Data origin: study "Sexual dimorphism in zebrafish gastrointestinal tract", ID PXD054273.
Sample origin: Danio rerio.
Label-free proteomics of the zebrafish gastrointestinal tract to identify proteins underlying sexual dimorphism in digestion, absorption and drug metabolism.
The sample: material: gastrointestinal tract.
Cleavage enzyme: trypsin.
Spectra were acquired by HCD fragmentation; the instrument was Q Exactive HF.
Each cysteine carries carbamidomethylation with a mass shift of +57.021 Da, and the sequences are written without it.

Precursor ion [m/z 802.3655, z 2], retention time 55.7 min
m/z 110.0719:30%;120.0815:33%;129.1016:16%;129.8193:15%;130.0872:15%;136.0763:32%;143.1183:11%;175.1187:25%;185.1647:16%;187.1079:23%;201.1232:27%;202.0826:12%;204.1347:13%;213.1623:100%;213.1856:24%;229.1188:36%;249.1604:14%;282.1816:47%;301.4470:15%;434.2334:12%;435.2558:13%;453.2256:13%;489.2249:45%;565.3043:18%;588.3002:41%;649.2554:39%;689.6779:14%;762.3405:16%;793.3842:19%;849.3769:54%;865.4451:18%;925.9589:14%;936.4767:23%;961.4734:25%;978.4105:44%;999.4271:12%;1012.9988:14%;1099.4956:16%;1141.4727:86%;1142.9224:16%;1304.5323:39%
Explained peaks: 175.1187: y1, 489.2249: y4, 649.2554: y5, 762.3405: y6, 849.3769: y7, 978.4105: y8, 1141.4727: y9, 1304.5323: y10, 187.1079: b2, 282.1816: b3-H2O, 201.1232: int(SL), 136.0763: immonium Y
Match: VSLYYESLCPGCR
Reliability: 0.99
Close rivals: nothing close
Modifications: only the fixed ones
Formula: C69H106N18O22S2
Precursor mass error: -0.4 ppm
Intensity explained: 44%
Bond coverage: 9 of 12
From protein: Gamma-interferon-inducible lysosomal thiol reductase (ifi30, Q5XJN2)
Position in protein: 64-76
Taxon: Danio rerio